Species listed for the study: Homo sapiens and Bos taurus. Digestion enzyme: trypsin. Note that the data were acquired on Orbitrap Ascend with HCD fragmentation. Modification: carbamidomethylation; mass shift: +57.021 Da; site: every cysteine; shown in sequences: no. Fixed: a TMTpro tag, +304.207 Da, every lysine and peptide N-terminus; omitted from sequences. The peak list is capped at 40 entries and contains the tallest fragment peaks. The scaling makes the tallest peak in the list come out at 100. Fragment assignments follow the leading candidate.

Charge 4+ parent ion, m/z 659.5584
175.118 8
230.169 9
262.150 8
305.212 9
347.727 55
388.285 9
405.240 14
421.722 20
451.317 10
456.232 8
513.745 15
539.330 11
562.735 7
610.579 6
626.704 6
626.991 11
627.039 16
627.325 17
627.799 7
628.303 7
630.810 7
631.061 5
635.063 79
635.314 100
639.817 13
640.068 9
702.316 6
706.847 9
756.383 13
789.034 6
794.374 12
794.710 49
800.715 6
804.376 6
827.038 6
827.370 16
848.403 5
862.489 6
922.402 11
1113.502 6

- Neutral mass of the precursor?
  The expression (m/z − 1.00728) × 4 evaluates to 2634.204 Da.

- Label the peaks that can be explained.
  cleaved tag = 305.212, y3++ = 347.727, y4++ = 405.240, b4++ = 421.722, y1 = 451.317, b5-H3PO4++ = 456.232, b6-H3PO4++ = 513.745, b6++ = 562.735, b8-H3PO4++ = 627.799, b8-H3PO4++ isotope = 628.303, precursor-H3PO4++++ = 635.063, precursor-H3PO4++++ isotope = 635.314, y9++ = 706.847, y10++ = 756.383, y12-H3PO4++ = 848.403, b13-H3PO4++ = 922.402

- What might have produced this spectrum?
    HREDS[Phospho]DVEMVEDDSRK (prob. 0.99)

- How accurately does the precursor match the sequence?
  We calculate m/z 659.5633, so the error is -7.5 ppm.